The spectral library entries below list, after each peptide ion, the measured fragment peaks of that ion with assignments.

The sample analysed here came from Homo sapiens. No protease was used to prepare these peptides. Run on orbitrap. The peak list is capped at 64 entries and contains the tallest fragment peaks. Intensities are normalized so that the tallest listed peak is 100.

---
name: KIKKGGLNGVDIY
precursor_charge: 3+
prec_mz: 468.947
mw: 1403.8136
x: [101.108, 102.056, 110.072, 118.087, 119.050, 120.081, 123.044, 129.103, 136.076, 145.076, 147.044, 165.055, 172.072, 173.129, 182.082, 183.113, 197.165, 201.124, 218.986, 229.119, 231.098, 242.187, 256.091, 271.141, 272.124, 295.167, 300.083, 310.178, 316.150, 318.094, 369.260, 370.282, 371.120, 431.177, 448.789, 452.201, 464.224, 475.812, 498.320, 547.328, 555.836, 556.347, 589.865, 612.380, 672.282, 709.432, 725.504, 741.393, 754.463, 824.457, 839.554, 840.531, 852.468, 869.484, 896.574, 937.193, 965.544, 967.639, 982.569, 1095.661, 1110.665, 1111.559, 1195.749, 1404.829]
RelativeIntensity: [2, 11, 6, 19, 9, 10, 8, 58, 99, 5, 6, 78, 4, 26, 100, 7, 6, 19, 3, 16, 5, 5, 1, 2, 1, 2, 1, 2, 2, 2, 3, 2, 3, 3, 3, 1, 2, 3, 3, 6, 26, 3, 2, 4, 2, 1, 4, 4, 2, 3, 2, 2, 2, 14, 1, 8, 2, 8, 14, 2, 13, 12, 9, 22]
label: ["a1", null, null, null, null, null, null, null, "imm(Y)", null, null, null, null, null, "y1", null, null, null, null, null, null, "b2", null, "NGV internal", "GVD internal", "y2", null, null, null, null, null, "b3", null, null, "b9^2", null, null, null, "b10^2", "b11-17^2", "b11^2", null, null, "b12^2", null, null, "b7", null, null, null, "b8", null, null, null, "b9", null, null, null, null, null, "b11", null, null, "parent"]
Confidence: 99%

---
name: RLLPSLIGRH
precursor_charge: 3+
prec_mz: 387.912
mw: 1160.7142
x: [84.045, 84.082, 86.097, 91.055, 102.056, 110.072, 112.087, 120.081, 129.103, 130.065, 132.102, 136.076, 156.077, 157.109, 165.055, 170.061, 174.055, 182.082, 183.113, 195.076, 212.104, 214.131, 228.183, 232.141, 239.107, 255.194, 256.177, 270.193, 284.140, 327.213, 341.267, 345.225, 355.282, 367.206, 369.203, 369.264, 383.278, 385.150, 458.309, 482.285, 495.237, 516.837, 536.322, 539.367, 549.351, 567.362, 595.367, 652.452, 676.311, 680.446, 682.397, 694.320, 883.568, 929.559, 933.614, 968.610, 984.613, 994.592, 1012.610, 1030.616, 1048.631, 1097.697, 1143.701, 1161.723]
RelativeIntensity: [4, 17, 100, 7, 3, 8, 5, 9, 14, 13, 9, 19, 5, 3, 3, 4, 16, 6, 4, 3, 3, 3, 7, 12, 4, 3, 18, 4, 9, 3, 28, 14, 6, 3, 31, 71, 29, 4, 3, 37, 3, 4, 3, 6, 17, 30, 6, 14, 4, 15, 6, 5, 4, 3, 4, 4, 17, 8, 9, 15, 8, 11, 11, 20]
label: [null, null, "imm(L/I)", null, null, "imm(H)", "imm(R-17)", null, null, null, null, null, "y1", null, null, null, null, null, null, null, null, null, null, null, null, null, null, "b2", null, "IGR internal", null, null, "a3", null, "y3", null, "b3", null, null, "y4", null, null, null, "a5", "b5-18", "b5", "y5", "a6", null, "b6", "y6", null, null, null, null, null, null, null, null, null, null, null, null, "parent"]
Confidence: 99%

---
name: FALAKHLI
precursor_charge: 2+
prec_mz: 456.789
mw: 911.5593
x: [70.066, 72.082, 74.061, 84.045, 84.082, 86.097, 101.072, 102.056, 110.072, 120.081, 129.103, 132.102, 136.076, 157.134, 165.055, 171.088, 173.129, 182.082, 185.129, 191.118, 200.140, 219.113, 223.155, 231.125, 245.187, 247.108, 251.151, 266.162, 269.161, 271.164, 291.193, 293.113, 301.131, 313.223, 319.189, 332.198, 337.201, 369.261, 377.242, 379.244, 382.245, 384.249, 389.255, 400.243, 403.235, 432.276, 439.103, 450.283, 451.782, 503.310, 510.342, 518.302, 521.318, 535.375, 563.367, 581.378, 634.407, 650.381, 694.463, 765.499, 781.470, 930.553, 1031.605, 1059.595]
RelativeIntensity: [11, 9, 2, 14, 15, 77, 5, 4, 11, 100, 18, 5, 20, 6, 4, 2, 3, 7, 3, 48, 4, 31, 3, 12, 5, 2, 13, 2, 2, 3, 2, 3, 3, 2, 4, 3, 2, 4, 2, 2, 25, 2, 2, 2, 2, 10, 3, 11, 2, 7, 7, 2, 3, 2, 15, 15, 6, 16, 20, 9, 2, 5, 3, 6]
label: [null, null, null, null, "imm(K-17)", "imm(L/I)", null, null, "imm(H)", "imm(F)", null, "y1", null, "AL-28 internal", null, null, null, null, "AL internal", "a2", "AK internal", "b2", "HL-28 internal", null, "y2", null, "HL internal", "KH internal", null, null, "y5^2", null, null, "LAK internal", null, "b3", "AKH internal", null, null, "KHL internal", "y3", null, null, null, "b4", null, null, "LAKH internal", null, null, "y4", null, null, null, null, "y5", null, "b6-18", "y6", "y7", "b7", null, null, null]
Confidence: 99%

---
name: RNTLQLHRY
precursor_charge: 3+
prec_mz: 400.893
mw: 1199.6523
x: [84.045, 84.082, 86.097, 101.071, 104.053, 110.072, 112.088, 116.071, 129.102, 132.102, 136.076, 143.083, 143.119, 153.102, 161.092, 165.054, 171.113, 173.129, 182.081, 189.087, 197.129, 216.134, 219.135, 220.194, 238.124, 240.135, 271.123, 271.153, 277.142, 299.170, 312.178, 337.693, 338.184, 343.711, 344.203, 351.691, 369.262, 372.200, 387.227, 392.220, 416.211, 425.263, 433.235, 441.254, 457.289, 475.243, 485.287, 502.315, 544.307, 573.303, 588.327, 603.339, 613.332, 614.345, 622.330, 631.333, 655.341, 674.376, 684.359, 699.356, 702.371, 716.380, 754.382, 756.413]
RelativeIntensity: [46, 49, 100, 28, 9, 38, 5, 4, 100, 8, 69, 4, 7, 11, 8, 5, 6, 4, 13, 7, 7, 4, 9, 7, 4, 12, 5, 7, 5, 8, 4, 13, 12, 4, 13, 5, 12, 54, 15, 10, 15, 4, 16, 5, 11, 49, 33, 4, 4, 8, 46, 4, 23, 4, 11, 11, 6, 9, 25, 18, 28, 20, 34, 9]
label: ["imm(Q-17)", null, "imm(L/I)", "imm(Q)", null, "imm(H)", "imm(R-17)", null, null, null, "imm(Y)", null, null, null, null, null, null, null, "y1", null, null, null, null, null, "y3^2", null, null, "b2", null, null, null, null, "y2", null, "a3", null, null, "b3", null, null, null, null, null, null, "a4", "y3", "b4", null, null, null, "y4", null, "b5", null, null, null, null, null, null, "y5-17", null, "y5", null, null]
Confidence: 99%